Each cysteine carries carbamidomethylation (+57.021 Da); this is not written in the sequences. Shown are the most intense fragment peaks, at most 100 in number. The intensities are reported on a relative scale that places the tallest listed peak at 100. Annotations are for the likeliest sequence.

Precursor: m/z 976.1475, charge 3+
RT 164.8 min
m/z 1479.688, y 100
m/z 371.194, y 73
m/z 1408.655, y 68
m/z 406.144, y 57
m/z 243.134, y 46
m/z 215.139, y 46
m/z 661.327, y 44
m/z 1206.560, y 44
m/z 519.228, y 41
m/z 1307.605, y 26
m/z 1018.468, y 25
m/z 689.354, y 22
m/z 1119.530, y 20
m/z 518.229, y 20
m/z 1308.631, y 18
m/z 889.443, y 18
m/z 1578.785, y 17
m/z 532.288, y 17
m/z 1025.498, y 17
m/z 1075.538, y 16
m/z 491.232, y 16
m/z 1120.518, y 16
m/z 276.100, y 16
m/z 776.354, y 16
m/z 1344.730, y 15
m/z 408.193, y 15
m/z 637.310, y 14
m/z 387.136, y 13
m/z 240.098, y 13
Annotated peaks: 215.139 a_2 | 243.134 b_2 | 276.100 QM[Oxidation] internal | 371.194 b_3 | 408.193 M[Oxidation]FL internal | 518.229 b_4 | 532.288 y_4 | 661.327 y_5 | 776.354 y_6 | 889.443 y_7 | 1018.468 y_8 | 1025.498 y_19^2 | 1119.530 y_9 | 1206.560 y_10 | 1307.605 y_11 | 1408.655 y_12 | 1479.688 y_13 | 1578.785 y_14
Plausible peptides:
* LEQM[Oxidation]FLVALADTVATTSTELDENRDK (prob. 99%)
Calculated mass: 2925.4277 Da | Error: -2.4 ppm | Share of listed intensity explained: 72% | From protein: DmX-like protein 2 (Dmxl2, Q8BPN8) | Measured neutral mass: 2925.421 Da | Order not fixed by the main ion series: L1-E2, F5-V7, A8-T12, N23-K26

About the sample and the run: The sample comes from Mus musculus. For digestion, trypsin was used. Acquired on Q Exactive Plus.